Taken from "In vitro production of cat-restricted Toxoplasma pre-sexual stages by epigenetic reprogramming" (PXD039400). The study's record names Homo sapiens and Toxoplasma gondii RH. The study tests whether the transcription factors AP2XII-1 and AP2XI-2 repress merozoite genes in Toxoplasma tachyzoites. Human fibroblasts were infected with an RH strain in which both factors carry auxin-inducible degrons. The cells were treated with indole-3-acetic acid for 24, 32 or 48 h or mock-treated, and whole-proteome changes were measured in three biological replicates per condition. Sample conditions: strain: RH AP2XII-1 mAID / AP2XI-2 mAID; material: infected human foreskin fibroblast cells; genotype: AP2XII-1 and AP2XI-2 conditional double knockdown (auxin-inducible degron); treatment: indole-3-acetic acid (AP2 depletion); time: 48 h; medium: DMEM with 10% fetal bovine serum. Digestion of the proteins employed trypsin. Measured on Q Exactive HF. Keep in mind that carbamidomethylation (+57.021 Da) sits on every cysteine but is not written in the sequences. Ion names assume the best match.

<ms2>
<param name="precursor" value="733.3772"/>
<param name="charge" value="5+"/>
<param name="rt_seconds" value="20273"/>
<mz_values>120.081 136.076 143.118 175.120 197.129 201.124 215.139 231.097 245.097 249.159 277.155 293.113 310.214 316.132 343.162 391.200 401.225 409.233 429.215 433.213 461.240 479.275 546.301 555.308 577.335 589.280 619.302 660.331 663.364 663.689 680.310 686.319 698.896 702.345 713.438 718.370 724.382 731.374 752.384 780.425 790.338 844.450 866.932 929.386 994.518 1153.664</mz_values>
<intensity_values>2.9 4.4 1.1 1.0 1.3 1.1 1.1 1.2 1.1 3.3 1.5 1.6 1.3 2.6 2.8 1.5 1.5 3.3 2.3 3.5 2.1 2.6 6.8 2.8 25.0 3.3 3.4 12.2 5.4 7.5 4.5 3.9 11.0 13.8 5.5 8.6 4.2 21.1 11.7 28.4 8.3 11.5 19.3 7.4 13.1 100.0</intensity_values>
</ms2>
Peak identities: 175.120 [y1 +R]; 409.233 [y3 +PH]; 660.331 [y5 +HN]; 731.374 [y6 +A]; 844.450 [y7 +L]; 479.275 [y8^2 +L]; 1153.664 [y10 +PV]; 577.335 [y10^2]; 698.896 [y13^2 +GSV]; 780.425 [y14^2 +Y]; 994.518 [y18^2]; 663.364 [y18^3]; 277.155 [b2 +LY]; 391.200 [b3 +N]; 619.302 [b5 +LD]; 718.370 [b6 +V]; 249.159 [a2]; 197.129 [internal VP]; 245.097 [internal PM[+15.9949]]; 293.113 [internal YE]; 310.214 [internal PVL]; 316.132 [internal PM[+15.9949]A]; 343.162 [internal NLD]; 429.215 [internal PM[+15.9949]AL]; 120.081 [F immonium]; 136.076 [Y immonium]
Likeliest peptide: LYNLDVFQYELYNPM[+15.9949]ALYGSVPVLLAHNPHR (0.90)
Chemical formula: C171H252N42O46S
Calculated monoisotopic mass: 3661.8392 Da
Precursor error: +2.9 ppm
Share of listed intensity explained: 71%
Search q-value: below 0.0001
Protein's organism: Homo sapiens